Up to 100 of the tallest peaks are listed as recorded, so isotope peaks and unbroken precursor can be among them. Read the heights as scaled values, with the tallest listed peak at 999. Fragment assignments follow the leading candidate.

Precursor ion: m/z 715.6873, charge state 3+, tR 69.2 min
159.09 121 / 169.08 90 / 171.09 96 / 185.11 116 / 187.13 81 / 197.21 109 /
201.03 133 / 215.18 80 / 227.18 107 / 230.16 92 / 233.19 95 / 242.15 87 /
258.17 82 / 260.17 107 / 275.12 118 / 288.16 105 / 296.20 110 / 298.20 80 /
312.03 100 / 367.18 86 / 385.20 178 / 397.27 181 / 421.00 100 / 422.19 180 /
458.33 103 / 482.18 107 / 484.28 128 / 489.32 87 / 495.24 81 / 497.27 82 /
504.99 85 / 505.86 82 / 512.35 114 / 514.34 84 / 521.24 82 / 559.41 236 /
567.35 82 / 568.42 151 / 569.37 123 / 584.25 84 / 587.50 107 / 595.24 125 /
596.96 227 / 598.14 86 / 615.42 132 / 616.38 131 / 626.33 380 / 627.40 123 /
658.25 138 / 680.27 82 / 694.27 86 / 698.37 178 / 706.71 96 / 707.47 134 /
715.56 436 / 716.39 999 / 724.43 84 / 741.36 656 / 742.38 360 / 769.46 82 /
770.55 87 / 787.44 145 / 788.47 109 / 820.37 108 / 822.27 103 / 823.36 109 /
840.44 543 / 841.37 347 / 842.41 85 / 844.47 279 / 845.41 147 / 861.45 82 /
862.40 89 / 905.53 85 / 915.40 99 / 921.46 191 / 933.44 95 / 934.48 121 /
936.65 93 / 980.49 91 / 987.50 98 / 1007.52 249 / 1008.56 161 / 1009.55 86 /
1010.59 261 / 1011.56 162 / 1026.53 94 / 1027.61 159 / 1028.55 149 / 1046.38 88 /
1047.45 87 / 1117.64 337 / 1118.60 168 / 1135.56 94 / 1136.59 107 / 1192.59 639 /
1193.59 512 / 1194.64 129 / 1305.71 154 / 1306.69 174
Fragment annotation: 260.17 is y2 | 397.27 is y3 | 512.35 is y4 | 626.33 is y6 | 741.36 is y7 | 840.44 is y8 | 1010.59 is y10 | 862.40 is y16^2 | 275.12 is b2 | 422.19 is b3 | 521.24 is b4 | 787.44 is b6 | 844.47 is b7 | 1007.52 is b8 | 1135.56 is b9 | 568.42 is b9^2 | 1192.59 is b10 | 596.96 is b10^2 | 1305.71 is b11 | 823.36 is y8-NH3 | 559.41 is b9-H2O^2 | 627.40 is y6 isotope | 742.38 is y7 isotope | 841.37 is y8 isotope | 845.41 is b7 isotope | 1008.56 is b8 isotope | 1011.56 is y10 isotope | 1193.59 is b10 isotope
Putative IDs: {"(+27.99)-VFFVHEGYQGLVDGGDHIK": 0.80, "none of these": 0.20}
Neutral mass: 2144.040 Da

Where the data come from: The origin of the sample is Homo sapiens. Sample details: material: skeletal muscle biopsy; clinical group: healthy (no neuromuscular disorder); extract: whole tissue protein lysate, tryptic digest. Protein cleavage by trypsin. Spectra were acquired by HCD fragmentation; the instrument was Orbitrap Fusion Lumos. Fragment m/z values are accurate only to about 0.5.